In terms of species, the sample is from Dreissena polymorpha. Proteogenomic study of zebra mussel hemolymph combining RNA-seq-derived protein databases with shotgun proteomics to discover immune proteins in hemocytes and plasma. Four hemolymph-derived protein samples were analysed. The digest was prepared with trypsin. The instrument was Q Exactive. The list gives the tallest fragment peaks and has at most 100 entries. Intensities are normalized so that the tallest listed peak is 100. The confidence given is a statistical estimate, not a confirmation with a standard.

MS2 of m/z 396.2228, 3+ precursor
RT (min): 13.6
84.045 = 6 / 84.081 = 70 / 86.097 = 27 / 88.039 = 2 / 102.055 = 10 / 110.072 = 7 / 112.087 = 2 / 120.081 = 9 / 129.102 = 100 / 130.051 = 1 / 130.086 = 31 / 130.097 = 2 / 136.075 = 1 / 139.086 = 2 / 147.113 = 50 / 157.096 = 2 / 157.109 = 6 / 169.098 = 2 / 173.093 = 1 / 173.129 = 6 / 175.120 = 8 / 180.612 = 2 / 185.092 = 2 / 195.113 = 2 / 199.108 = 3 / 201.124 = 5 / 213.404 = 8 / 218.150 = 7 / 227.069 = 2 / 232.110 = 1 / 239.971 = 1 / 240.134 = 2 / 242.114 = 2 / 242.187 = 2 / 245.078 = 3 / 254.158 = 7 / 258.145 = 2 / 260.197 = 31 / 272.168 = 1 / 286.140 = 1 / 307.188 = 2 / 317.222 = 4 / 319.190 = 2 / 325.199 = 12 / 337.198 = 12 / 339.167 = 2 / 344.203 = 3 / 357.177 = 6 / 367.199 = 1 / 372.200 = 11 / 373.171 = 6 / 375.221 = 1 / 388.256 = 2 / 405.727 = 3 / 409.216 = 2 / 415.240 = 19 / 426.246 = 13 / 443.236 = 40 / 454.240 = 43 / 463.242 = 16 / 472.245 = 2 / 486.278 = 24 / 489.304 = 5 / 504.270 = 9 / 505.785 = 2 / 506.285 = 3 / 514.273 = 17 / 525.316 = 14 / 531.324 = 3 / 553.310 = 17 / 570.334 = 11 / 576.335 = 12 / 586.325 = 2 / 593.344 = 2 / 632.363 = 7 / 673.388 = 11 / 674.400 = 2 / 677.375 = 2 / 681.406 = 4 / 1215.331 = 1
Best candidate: RSGAAAPSTAVAK
ID confidence: 99%
Calculated monoisotopic mass: 1185.6466 Da | Precursor mass error: -0.0 ppm | Cleavages seen: 9 of 12 | Source protein: Ribosomal protein L37 (DPMN_084408, A0A9D3YDS1) | Taxon: Dreissena polymorpha | Order not fixed by the main ion series: R1-A4
Identified fragments: immonium K-NH3 at 84.081; immonium R-NH3 at 112.087; y1-H2O at 129.102; y1-NH3 at 130.086; y1 at 147.113; y2-NH3 at 201.124; y2 at 218.150; int(AAP) at 240.134; int(PST) at 286.140; y3 at 317.222; y7(2+) at 337.198; a4 at 344.203; int(APST) at 357.177; b4 at 372.200; y4 at 388.256; a5 at 415.240; b5 at 443.236; a6 at 486.278; y5 at 489.304; b6 at 514.273; y6 at 576.335; y7 at 673.388